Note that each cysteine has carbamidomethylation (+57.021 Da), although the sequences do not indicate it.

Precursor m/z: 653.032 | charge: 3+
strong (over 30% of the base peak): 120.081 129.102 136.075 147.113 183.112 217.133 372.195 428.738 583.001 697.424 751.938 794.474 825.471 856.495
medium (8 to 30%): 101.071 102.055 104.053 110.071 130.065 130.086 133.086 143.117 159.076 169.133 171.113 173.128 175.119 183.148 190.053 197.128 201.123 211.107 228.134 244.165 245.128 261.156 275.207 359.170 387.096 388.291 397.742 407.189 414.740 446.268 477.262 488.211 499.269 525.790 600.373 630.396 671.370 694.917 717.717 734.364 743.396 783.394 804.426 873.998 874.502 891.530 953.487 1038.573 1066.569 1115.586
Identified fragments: y1 (147.11), y2 (275.21), y3 (388.29), y5 (600.37), y6 (697.42), y7 (794.47), y7++ (397.74), y8 (891.53), y8++ (446.27), y11++ (630.40), y12++ (694.92), y13++ (751.94), y14++ (825.47), y15++ (874.00), y15+++ (583.00), b2 (211.11), b8 (953.49), b9 (1066.57), y1-H2O (129.10), y1-NH3 (130.09), y8-NH3 (874.50), a2 (183.11), a9 (1038.57), PFN internal (359.17), PPPD internal (407.19), PFNE internal (488.21), Q immonium (101.07), E immonium (102.06), F immonium (120.08)
Candidates:
* [Gln->pyro-Glu]-QVPFNEVRLPPPPDIKK (0.99)
Cleavages seen: 13 of 16
Protein: RNA-binding protein FXR1 (FXR1, P51114)
Protein positions: 41-57
Precursor neutral mass: 1956.074 Da

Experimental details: Sample: Homo sapiens. The sample: material: cell line; strain: TYKNUCP. Protease: trypsin. MS/MS fragmentation: HCD.